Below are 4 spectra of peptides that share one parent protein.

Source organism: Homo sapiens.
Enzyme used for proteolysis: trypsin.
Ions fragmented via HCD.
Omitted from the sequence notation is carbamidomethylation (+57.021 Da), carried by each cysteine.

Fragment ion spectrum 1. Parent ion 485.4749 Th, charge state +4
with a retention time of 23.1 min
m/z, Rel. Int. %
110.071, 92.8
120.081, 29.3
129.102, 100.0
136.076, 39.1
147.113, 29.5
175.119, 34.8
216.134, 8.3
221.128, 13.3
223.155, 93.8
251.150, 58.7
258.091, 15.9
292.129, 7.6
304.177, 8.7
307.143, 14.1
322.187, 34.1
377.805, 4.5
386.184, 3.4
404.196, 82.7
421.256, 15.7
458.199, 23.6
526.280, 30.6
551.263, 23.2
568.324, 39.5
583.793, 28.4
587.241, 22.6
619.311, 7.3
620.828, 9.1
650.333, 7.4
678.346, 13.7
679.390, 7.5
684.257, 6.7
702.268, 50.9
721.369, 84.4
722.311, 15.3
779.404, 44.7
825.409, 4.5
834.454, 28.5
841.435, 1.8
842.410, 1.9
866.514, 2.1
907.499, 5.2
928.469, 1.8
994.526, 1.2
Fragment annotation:
- 175.119: y1 +R
- 322.187: y2 +F
- 779.404: y6
- 907.499: y7 +K
- 994.526: y8 +S
- 526.280: y9++ +G
- 583.793: y10++ +D
- 619.311: y11++ +A
- 458.199: b4
- 587.241: b5 +E
- 702.268: b6 +D
- 304.177: y2-H2O
- 684.257: b6-H2O
- 120.081: F immonium
Peptide candidates: {"DRGEEDADGSKTQDLFR": "99%"}

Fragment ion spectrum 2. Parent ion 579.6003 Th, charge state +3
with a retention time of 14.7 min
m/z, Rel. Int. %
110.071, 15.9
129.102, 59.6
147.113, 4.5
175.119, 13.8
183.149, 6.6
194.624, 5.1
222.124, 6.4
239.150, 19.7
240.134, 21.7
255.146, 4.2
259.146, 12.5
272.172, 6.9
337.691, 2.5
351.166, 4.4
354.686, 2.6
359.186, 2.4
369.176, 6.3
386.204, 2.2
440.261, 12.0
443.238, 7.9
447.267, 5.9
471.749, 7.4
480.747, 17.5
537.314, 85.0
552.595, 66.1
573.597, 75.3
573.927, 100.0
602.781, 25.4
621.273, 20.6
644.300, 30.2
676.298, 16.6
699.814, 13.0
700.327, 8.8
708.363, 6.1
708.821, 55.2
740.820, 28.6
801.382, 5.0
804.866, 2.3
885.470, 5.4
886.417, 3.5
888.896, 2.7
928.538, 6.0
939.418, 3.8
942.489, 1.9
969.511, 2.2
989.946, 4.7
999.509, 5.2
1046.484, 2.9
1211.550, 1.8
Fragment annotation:
- 175.119: y1 +R
- 194.624: y3++ +RG
- 259.146: y4++ +E
- 359.186: y6++ +AE
- 480.747: y9++ +AAT
- 602.781: y11++ +DE
- 676.298: y12++ +M(ox)
- 740.820: y13++ +E
- 804.866: y14++ +K
- 386.204: b3 +QKE
- 801.382: y7-NH3
- 644.300: y12-CH4SO++
- 708.821: y13-CH4SO++
- 239.150: b2-H2O
- 240.134: b2-NH3
- 369.176: b3-NH3
- 573.597: precursor-H2O+++
- 573.927: precursor-NH3+++
Peptide candidates: {"QKEM(ox)DEAATAEERGR": "99%"}

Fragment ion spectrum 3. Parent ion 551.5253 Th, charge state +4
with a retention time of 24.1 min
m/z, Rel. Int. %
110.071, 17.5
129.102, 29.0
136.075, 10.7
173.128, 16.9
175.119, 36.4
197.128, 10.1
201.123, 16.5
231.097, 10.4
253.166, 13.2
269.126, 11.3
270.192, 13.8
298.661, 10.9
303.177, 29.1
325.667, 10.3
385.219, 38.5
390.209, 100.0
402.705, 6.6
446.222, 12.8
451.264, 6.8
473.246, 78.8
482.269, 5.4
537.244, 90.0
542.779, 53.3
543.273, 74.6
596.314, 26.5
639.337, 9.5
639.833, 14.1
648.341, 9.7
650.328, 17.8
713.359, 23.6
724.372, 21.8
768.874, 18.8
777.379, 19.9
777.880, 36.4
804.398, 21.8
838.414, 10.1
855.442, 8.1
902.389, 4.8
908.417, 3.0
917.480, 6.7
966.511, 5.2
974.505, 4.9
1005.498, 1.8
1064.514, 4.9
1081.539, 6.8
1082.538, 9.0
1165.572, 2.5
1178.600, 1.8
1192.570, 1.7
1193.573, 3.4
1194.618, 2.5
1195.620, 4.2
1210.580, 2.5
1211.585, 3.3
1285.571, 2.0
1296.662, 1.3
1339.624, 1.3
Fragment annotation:
- 175.119: y1 +R
- 303.177: y3 +GA
- 390.209: y4 +S
- 537.244: y5 +M(ox)
- 269.126: y5++
- 650.328: y6 +I
- 325.667: y6++
- 908.417: y8 +EE
- 270.192: b2 +IR
- 385.219: b3 +D
- 482.269: b4 +P
- 596.314: b5 +N
- 298.661: b5++
- 724.372: b6 +Q
- 838.414: b8 +GG
- 966.511: b9 +K
- 1081.539: b10 +D
- 1194.618: b11 +I
- 648.341: b12++ +T
- 777.379: b14++ +EE
- 473.246: y5-CH4SO
- 253.166: b2-NH3
- 1064.514: b10-NH3
- 639.337: b12-H2O++
- 768.874: b14-NH3++
- 231.097: internal TE
- 639.833: b12-H2O++ iso1
- 777.880: b14++ iso1
- 1082.538: b10 iso1
Peptide candidates: {"IRDPNQGGKDITEEIM(ox)SGAR": "99%"}

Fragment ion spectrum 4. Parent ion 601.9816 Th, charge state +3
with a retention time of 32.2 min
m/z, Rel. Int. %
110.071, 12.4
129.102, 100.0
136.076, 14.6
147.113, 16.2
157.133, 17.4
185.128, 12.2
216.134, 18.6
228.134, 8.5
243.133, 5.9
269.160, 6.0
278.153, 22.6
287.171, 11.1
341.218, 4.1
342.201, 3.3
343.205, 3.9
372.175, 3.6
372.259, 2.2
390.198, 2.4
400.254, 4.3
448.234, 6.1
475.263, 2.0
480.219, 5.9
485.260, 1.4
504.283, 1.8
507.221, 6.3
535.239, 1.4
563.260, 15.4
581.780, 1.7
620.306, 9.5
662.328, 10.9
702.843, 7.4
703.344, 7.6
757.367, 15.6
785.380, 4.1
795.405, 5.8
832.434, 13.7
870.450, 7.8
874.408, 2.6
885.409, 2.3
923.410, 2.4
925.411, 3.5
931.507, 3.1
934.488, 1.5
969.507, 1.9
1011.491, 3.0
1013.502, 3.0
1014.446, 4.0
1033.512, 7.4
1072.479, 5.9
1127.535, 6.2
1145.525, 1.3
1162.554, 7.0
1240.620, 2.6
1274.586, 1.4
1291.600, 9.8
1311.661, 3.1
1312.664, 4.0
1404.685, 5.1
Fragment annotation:
- 147.113: y1 +K
- 278.153: y2 +M
- 507.221: y4 +ND
- 620.306: y5 +L
- 757.367: y6 +H
- 870.450: y7 +L
- 1033.512: y8 +Y
- 1162.554: y9 +E
- 581.780: y9++
- 1291.600: y10 +E
- 1404.685: y11 +I
- 702.843: y11++
- 216.134: b2 +SK
- 287.171: b3 +A
- 400.254: b4 +I
- 934.488: b8
- 129.102: y1-H2O
- 1145.525: y9-NH3
- 269.160: b3-H2O
- 372.259: a4
- 372.175: internal IEE
- 480.219: internal HLND
- 485.260: internal IIEE
- 535.239: internal IEEY
- 110.071: H immonium
- 136.076: Y immonium
- 703.344: y11++ iso1
Peptide candidates: {"SKAIIEEYLHLNDMK": "99%"}

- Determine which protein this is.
  Eukaryotic translation initiation factor 4 gamma 1 (EIF4G1, Q04637).